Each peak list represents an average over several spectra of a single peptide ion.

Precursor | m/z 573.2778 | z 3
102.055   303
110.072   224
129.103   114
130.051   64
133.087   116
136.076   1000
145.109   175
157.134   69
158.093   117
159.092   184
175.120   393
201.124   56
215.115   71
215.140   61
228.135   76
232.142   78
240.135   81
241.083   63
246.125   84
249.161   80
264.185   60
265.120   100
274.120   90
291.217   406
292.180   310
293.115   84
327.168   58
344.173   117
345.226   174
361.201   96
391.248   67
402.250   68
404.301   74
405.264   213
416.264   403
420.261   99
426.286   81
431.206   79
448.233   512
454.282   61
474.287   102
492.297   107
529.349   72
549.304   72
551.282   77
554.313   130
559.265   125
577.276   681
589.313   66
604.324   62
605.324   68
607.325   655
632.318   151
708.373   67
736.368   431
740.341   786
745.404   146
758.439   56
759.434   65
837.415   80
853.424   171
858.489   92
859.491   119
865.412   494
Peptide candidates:
- [iTRAQ4plex]-FISDEELYESWR - very strong
Modified residues: an iTRAQ 4-plex tag on the N-terminus; Monoisotopic mass: 1716.8117 Da; Explained intensity: 68%; Cleavages seen: 11 of 11; Species: Plasmodium falciparum; Stretches of unproven order: none
Fragment annotation: Y immonium at 136.08, y5 at 740.34, y4 at 577.28, b4 at 607.33, y3 at 448.23, b6 at 865.41, b5 at 736.37, y1 at 175.12, b1 at 292.18, E immonium at 102.06, b2 at 405.26, W immonium at 159.09, cleaved tag at 145.11, y6 at 853.42, y4-H2O at 559.27, y2-NH3 at 344.17, y1-NH3 at 158.09, b3 at 492.30, b3-H2O at 474.29, int(YE-CO) at 265.12, y2 at 361.20, int(SW) at 274.12, int(SW-CO) at 246.13, int(YE) at 293.12, a6 at 837.42, y3-NH3 at 431.21, a5 at 708.37, b4-H2O at 589.31, a1 at 264.19, int(IS) at 201.12

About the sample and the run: The sample was taken from Plasmodium falciparum. MS/MS fragmentation: HCD.